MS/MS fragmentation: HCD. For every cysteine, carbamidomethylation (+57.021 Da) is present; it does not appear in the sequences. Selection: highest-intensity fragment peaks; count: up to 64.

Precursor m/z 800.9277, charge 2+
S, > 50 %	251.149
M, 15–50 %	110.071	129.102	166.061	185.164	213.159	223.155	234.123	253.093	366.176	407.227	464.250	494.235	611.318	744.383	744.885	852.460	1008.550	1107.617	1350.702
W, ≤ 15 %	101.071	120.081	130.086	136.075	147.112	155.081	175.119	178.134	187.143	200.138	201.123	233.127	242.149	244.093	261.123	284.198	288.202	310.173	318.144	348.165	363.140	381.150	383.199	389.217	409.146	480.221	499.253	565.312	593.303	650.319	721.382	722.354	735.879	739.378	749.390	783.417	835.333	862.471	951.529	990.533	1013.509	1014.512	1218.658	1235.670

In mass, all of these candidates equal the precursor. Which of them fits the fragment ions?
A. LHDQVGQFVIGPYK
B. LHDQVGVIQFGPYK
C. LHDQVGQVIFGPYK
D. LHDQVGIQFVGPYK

B, i.e. LHDQVGVIQFGPYK. Matched ions (b and y): 15 for A, 21 for B, 17 for C and 15 for D.

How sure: 0.99
Peak assignments:
imm. Q	101.071
imm. H	110.071
imm. F	120.081
y1-H2O	129.102
y1-NH3	130.086
imm. Y	136.075
y1	147.112
internal GP	155.081
internal VI-CO	185.164
internal VI	213.159
a2	223.155
internal PY-CO	233.127
internal IQ	242.149
internal DQ	244.093
b2	251.149
internal HD	253.093
internal PY	261.123
y2	310.173
internal GPY	318.144
b3-H2O	348.165
b3	366.176
internal HDQ	381.150
y3-H2O	389.217
y3	407.227
y4	464.250
internal HDQV	480.221
b4	494.235
a5	565.312
b5	593.303
y5	611.318
b6	650.319
y6-NH3	722.354
y6	739.378
y13++	744.383
y13++ isotope	744.885
b7	749.390
y7	852.460
b8	862.471
y8	951.529
b9	990.533
y9	1008.550
y10	1107.617
y11-NH3	1218.658
y11	1235.670
y12	1350.702